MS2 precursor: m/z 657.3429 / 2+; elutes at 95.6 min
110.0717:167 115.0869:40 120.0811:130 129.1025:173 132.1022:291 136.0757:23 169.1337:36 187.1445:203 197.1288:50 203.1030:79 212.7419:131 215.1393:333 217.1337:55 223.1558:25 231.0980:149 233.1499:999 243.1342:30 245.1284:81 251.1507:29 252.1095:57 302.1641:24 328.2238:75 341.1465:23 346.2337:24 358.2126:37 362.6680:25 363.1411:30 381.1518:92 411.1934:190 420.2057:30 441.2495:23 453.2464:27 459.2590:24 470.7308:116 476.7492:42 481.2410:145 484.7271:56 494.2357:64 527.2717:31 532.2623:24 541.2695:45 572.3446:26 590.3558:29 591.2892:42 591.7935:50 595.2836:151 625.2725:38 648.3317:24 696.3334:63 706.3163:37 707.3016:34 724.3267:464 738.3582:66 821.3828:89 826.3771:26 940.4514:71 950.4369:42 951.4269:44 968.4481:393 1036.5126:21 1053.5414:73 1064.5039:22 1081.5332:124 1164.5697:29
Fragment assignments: 233.1499 is y2, 724.3267 is b6, 968.4481 is b8, 215.1393 is y2-H2O, 132.1022 is y1, 411.1934 is b7^2, 110.0717 is Imm-H, 595.2836 is b5, 231.0980 is b2, 481.2410 is b4, 120.0811 is Imm-F, 1081.5332 is b9, 381.1518 is internal HNE, 821.3828 is b7, 245.1284 is internal PF, 203.1030 is a2, 328.2238 is y3-H2O, 1053.5414 is a9, 940.4514 is a8, 494.2357 is internal EIHN, 696.3334 is a6, 252.1095 is internal HN, 484.7271 is b8^2, 217.1337 is internal PF-CO, 591.7935 is b10^2, 541.2695 is b9^2, 951.4269 is b8-NH3, 950.4369 is b8-H2O, 476.7492 is y8-H2O^2, 358.2126 is internal PFL, 706.3163 is b6-H2O, 707.3016 is b6-NH3, 243.1342 is internal EI, 363.1411 is internal HNE-H2O, 251.1507 is internal IH, 590.3558 is y5, 1164.5697 is b10-H2O, 453.2464 is a4, 572.3446 is y5-H2O, 223.1558 is internal IH-CO, 362.6680 is b6^2, 346.2337 is y3, 459.2590 is internal PFLT, 532.2623 is b9-H2O^2, 648.3317 is parent-H2O^2, 341.1465 is internal NEP, 1064.5039 is b9-NH3
Rank 1: TEIHNEPFLTL
Chance of being right: 99%
Modified residues: none
Chemical formula: C60H92N14O19
Theoretical neutral mass: 1312.6663 Da
Share of listed intensity explained: 83%
Bonds covered: 8 of 10
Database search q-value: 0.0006
Stretches of unproven order: T1-E2, I3-H4

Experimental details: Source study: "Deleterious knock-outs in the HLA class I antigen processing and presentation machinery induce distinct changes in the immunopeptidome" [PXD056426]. Species: Homo sapiens. The study examines how knocking out single genes of the HLA class I antigen processing and presentation machinery (B2M, TAP1, TAP2, TAPBP, IRF2, PDIA3, ERAP1, GANAB, SPPL3, CANX, CALR) in isogenic HAP1 cells changes the presented immunopeptidome compared with wild type cells. Three biological replicates per clone were immunoprecipitated for HLA-I peptides and measured by DDA and DIA, alongside shotgun proteomics. Sample conditions: strain: HAP1; material: cultured cells; extract: HLA class I immunopeptides (W6/32 immunoprecipitation). Protease: none. Measured on Q Exactive HF (HCD).